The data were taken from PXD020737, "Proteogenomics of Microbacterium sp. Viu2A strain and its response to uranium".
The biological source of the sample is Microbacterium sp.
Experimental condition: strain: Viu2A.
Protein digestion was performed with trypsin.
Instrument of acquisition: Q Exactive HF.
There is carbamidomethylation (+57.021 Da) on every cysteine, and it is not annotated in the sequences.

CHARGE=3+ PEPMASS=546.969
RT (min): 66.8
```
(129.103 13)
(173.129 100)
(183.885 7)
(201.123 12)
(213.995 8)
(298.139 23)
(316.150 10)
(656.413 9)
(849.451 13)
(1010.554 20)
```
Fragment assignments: 129.103 is y1-H2O+, 173.129 is a2+, 201.123 is b2+, 298.139 is b3-H2O+, 316.150 is b3+, 1010.554 is y9+
Peptide candidates:
- TVDTVLFDKTGTLTK 60%
Observed mass: 1637.885 Da